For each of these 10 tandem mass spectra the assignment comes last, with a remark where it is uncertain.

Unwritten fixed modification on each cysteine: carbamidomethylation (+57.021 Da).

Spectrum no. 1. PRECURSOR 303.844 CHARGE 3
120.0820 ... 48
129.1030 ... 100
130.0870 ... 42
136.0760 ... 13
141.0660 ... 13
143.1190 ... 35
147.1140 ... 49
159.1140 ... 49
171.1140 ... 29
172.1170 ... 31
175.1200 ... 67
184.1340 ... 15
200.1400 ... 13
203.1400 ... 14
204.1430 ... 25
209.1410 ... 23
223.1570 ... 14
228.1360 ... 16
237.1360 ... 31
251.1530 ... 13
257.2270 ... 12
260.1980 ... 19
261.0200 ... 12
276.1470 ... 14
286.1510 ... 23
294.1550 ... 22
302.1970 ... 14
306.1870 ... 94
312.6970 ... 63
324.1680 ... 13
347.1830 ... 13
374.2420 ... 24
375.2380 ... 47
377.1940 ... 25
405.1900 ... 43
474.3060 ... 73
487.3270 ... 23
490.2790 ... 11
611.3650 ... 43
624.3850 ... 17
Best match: no confident match
Measured neutral mass: 908.510 Da

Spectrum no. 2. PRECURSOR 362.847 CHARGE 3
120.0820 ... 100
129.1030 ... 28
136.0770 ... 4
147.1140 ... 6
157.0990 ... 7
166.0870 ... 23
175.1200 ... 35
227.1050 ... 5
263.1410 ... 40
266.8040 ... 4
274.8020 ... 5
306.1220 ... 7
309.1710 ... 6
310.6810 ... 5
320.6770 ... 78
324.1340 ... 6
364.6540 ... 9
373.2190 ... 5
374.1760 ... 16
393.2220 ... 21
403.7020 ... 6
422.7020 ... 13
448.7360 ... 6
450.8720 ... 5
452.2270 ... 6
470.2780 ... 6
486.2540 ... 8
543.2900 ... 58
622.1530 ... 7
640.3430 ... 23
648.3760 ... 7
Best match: no peptide assigned
Measured neutral mass: 1085.519 Da

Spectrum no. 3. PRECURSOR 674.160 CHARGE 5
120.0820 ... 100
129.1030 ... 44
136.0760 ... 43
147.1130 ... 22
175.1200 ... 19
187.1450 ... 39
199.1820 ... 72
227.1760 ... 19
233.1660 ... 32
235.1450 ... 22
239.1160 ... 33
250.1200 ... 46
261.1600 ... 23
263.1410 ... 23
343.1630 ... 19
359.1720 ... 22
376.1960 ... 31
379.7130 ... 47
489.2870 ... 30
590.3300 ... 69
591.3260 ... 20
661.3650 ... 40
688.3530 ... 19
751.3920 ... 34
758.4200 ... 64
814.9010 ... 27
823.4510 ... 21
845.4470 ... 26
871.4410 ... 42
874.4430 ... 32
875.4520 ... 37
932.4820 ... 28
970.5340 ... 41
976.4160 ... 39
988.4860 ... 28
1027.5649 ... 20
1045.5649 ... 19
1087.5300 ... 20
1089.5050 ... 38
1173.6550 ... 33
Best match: unidentified
Measured neutral mass: 3365.764 Da

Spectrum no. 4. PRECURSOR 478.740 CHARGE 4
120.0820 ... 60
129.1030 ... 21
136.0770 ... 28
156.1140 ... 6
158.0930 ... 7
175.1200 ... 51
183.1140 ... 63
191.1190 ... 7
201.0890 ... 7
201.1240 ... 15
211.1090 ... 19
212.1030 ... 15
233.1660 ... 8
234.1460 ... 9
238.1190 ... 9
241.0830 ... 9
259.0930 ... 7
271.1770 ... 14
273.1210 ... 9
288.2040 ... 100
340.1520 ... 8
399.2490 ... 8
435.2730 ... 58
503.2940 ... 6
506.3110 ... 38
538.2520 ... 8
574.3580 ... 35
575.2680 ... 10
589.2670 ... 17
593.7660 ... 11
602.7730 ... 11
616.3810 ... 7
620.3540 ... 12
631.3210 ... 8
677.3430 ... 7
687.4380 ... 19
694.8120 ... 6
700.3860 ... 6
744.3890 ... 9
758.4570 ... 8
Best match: EVEECKKEYPNAFIR
ID confidence: 90%
PTMs: only the fixed ones
Measured neutral mass: 1910.931 Da
Identified fragments:
immonium F 120.0820
immonium Y 136.0770
y1-NH3+ 158.0930
y1+ 175.1200
a2+ 201.1240
b2-H2O+ 211.1090
int(PN) 212.1030
int(EE-H2O) 241.0830
int(EE) 259.0930
y2-NH3+ 271.1770
y2+ 288.2040
b3-H2O+ 340.1520
y3+ 435.2730
y4+ 506.3110
b9-H2O++ 589.2670
y5+ 620.3540
b11-H2O++ 694.8120
y6-NH3+ 700.3860

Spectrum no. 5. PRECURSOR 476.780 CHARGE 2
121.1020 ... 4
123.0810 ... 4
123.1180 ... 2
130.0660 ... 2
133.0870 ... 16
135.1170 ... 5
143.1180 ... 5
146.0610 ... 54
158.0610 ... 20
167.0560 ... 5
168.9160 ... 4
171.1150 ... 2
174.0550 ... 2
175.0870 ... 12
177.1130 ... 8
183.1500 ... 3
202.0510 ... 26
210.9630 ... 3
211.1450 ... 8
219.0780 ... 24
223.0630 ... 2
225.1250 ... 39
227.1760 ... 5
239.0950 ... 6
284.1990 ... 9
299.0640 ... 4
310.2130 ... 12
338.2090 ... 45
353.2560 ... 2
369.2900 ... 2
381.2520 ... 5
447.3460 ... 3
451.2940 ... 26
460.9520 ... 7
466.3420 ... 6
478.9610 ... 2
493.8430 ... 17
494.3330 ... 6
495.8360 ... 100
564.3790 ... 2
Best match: no peptide assigned
Measured neutral mass: 951.545 Da

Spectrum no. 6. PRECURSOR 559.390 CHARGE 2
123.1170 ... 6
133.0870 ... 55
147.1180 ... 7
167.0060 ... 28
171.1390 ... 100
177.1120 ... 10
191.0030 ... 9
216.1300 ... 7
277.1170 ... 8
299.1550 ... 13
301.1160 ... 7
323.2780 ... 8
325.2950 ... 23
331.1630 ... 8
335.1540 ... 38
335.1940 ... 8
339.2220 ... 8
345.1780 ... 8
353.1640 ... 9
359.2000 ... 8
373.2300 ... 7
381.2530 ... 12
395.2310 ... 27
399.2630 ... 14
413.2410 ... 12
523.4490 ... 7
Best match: unidentified
Measured neutral mass: 1116.765 Da

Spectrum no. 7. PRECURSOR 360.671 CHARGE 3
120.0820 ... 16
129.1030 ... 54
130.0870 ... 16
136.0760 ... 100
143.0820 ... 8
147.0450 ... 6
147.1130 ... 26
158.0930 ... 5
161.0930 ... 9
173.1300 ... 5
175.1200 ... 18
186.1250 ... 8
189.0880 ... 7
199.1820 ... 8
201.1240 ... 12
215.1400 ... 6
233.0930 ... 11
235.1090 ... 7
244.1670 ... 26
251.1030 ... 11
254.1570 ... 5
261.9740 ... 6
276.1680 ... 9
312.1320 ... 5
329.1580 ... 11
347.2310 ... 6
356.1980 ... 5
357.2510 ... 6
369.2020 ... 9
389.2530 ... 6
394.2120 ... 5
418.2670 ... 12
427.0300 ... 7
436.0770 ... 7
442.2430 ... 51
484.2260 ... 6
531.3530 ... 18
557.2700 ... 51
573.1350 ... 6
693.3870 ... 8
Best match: not identified
Measured neutral mass: 1078.991 Da

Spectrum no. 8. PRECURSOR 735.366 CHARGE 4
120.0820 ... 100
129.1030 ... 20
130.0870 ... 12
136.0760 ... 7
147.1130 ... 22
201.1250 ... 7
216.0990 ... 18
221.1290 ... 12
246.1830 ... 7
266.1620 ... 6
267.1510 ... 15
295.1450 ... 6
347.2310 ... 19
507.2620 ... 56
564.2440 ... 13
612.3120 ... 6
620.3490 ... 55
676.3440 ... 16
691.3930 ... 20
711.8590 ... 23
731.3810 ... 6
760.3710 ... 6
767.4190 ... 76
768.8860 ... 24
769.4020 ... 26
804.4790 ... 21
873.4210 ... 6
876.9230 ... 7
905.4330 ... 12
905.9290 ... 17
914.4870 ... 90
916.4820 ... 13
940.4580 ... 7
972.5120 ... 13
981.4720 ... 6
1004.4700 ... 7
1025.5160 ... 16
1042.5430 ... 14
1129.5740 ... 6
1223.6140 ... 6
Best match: unknown
Measured neutral mass: 2937.435 Da

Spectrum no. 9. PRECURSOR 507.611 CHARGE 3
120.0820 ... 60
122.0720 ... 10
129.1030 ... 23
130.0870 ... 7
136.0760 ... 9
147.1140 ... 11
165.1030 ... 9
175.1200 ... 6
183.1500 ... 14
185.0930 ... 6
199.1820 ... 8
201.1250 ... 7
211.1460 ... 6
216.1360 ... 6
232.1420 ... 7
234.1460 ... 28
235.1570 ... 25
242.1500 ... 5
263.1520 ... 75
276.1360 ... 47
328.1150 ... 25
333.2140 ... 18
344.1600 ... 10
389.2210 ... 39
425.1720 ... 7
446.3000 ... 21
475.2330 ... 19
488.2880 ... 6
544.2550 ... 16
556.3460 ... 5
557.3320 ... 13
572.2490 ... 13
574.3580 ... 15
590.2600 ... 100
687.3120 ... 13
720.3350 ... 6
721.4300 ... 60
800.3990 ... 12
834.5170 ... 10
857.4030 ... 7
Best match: unidentified
Measured neutral mass: 1519.811 Da

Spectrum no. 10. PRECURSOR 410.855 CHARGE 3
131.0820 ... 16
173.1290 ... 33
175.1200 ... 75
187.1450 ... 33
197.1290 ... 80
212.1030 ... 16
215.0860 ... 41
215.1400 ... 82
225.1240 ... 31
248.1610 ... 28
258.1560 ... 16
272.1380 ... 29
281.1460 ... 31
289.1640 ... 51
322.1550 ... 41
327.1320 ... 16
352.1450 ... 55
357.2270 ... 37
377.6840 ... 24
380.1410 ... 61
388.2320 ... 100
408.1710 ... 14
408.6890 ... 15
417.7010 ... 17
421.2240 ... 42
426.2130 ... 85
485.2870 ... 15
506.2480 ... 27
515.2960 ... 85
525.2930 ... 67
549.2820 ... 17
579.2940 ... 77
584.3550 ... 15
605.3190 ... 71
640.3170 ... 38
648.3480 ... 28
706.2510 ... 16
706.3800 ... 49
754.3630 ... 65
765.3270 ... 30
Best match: unknown
Measured neutral mass: 1229.543 Da

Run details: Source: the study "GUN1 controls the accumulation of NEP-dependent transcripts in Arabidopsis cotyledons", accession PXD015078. Biological source: Arabidopsis thaliana. Soluble protein extracts from 6-day-old seedlings grown on plates with or without the plastid translation inhibitor lincomycin were analysed by DDA proteomics to find chloroplast transit peptide fragments. Wild type and gun1 mutants were compared; the runs here are wild type (Col-0) only. Proteins were cut into peptides with trypsin. The instrument in this experiment was Q Exactive.